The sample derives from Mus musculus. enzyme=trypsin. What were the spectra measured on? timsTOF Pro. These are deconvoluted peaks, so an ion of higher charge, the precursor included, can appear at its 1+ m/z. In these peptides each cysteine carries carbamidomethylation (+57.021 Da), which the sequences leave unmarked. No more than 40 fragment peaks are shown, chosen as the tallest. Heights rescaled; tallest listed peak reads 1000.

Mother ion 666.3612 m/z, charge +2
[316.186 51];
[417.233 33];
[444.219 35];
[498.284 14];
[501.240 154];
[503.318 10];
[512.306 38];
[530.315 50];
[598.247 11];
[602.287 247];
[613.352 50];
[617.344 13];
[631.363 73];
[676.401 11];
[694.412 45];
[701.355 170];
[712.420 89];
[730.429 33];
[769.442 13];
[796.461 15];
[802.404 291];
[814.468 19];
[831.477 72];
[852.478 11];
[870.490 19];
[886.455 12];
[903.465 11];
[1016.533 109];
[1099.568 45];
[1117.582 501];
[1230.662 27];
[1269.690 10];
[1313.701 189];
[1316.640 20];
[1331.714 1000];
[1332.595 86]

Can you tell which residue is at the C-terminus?
Arginine (R)

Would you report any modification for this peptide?
Yes. Modification(s): hydroxyisobutyrylation on K4.

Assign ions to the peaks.
* 444.22 = y4
* 501.24 = y5 +G
* 602.29 = y6 +T
* 701.36 = y7 +V
* 802.40 = y8 +T
* 1016.53 = y9 +K[+86.0368]
* 1117.58 = y10 +T
* 1230.66 = y11 +I
* 316.19 = b3 +TIT
* 530.32 = b4 +K[+86.0368]
* 631.36 = b5 +T
* 730.43 = b6 +V
* 831.48 = b7 +T
* 1099.57 = y10-H2O
* 512.31 = b4-H2O
* 613.35 = b5-H2O
* 712.42 = b6-H2O
* 870.49 = b8-H2O
* 1331.71 = parent
* 417.23 = int TK[+86.0368]T

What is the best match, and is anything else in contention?
TITK[+86.0368]TVTGPDGR
Confidence in the match: highly likely

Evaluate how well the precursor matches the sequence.
Expected m/z 666.3619; deviation -1.0 ppm.

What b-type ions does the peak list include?
b3, b4, b5, b6 and b7.